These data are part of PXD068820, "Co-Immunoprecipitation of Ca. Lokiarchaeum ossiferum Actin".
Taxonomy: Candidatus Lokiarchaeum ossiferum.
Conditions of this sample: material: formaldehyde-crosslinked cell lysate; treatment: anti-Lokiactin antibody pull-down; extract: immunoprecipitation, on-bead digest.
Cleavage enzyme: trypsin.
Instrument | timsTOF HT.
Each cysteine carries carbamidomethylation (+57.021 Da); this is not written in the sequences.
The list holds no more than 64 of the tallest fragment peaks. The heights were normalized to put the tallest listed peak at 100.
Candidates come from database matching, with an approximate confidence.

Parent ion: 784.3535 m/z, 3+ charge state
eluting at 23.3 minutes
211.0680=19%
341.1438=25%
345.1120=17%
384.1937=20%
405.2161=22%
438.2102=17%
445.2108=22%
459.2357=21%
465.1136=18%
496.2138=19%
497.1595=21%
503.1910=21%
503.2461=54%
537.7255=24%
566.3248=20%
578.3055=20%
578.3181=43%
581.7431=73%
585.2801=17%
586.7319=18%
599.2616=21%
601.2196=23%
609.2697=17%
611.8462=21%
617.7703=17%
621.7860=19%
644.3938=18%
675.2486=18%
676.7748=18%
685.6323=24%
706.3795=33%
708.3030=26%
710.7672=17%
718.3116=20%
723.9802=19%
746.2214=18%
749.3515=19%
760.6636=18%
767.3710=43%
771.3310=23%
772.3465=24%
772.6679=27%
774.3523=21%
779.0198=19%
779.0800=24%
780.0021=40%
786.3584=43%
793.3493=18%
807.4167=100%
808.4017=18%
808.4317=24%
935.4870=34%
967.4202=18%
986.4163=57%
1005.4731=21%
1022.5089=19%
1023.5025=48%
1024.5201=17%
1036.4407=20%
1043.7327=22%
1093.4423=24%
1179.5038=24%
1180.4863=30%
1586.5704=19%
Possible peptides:
  APNTPASGANGDGSMSQTQSGSTVK picked at isotope +1 (low)
  APNTPASGAN(deam)GDGSMSQTQSGSTVK (very low)
  APNTPASGANGDGSMSQ(deam)TQSGSTVK (very low)
Protein: Protease 1 (P15636)
Position in protein: 287-311
Measured neutral mass: 2350.039 Da (M+1 peak)
Matched peaks (top candidate): 578.3181 -> y(6), 706.3795 -> y(7), 807.4167 -> y(8), 935.4870 -> y(9), 1022.5089 -> y(10), 384.1937 -> b(4), 767.3710 -> b(9), 459.2357 -> y(9)-H2O++, 1005.4731 -> y(10)-NH3, 503.2461 -> y(10)-NH3++, 749.3515 -> b(9)-H2O, 1036.4407 -> b(12)-NH3, 1093.4423 -> b(13)-NH3, 1179.5038 -> b(14)-H2O, 1180.4863 -> b(14)-NH3